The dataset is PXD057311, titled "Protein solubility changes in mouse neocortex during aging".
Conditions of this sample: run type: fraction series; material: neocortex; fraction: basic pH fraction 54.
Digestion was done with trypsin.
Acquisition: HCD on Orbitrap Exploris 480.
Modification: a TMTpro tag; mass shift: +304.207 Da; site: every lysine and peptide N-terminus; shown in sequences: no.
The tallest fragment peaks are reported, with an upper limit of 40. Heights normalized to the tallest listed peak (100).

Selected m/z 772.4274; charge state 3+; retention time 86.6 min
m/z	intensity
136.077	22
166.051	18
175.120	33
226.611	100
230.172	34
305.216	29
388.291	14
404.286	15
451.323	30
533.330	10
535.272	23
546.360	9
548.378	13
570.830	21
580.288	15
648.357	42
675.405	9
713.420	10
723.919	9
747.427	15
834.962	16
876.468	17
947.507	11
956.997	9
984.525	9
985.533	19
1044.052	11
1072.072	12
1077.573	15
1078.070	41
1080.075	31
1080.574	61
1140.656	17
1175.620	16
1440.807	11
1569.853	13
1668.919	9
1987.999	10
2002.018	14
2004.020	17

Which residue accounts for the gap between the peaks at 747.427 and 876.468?
A gap of 129.041 fits glutamate (E), residue mass 129.043.

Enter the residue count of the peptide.
It contains 15 residues.

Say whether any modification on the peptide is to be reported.
None.

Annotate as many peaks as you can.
{"175.120": "y1 +R", "580.288": "y5", "1140.656": "y7 +QK", "570.830": "y7++", "404.286": "b1 +V", "533.330": "b2 +E", "648.357": "b3 +D", "747.427": "b4 +V", "876.468": "b5 +E", "947.507": "b6 +A", "1175.620": "b8 +LD", "136.077": "imm. Y", "305.216": "tag ion"}

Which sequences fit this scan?
VEDVEALDQKGYNAR
How sure: 0.99

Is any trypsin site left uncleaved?
The count is 1, after K10.

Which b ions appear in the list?
b1, b2, b3, b4, b5, b6 and b8.

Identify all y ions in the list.
y1, y5 and y7.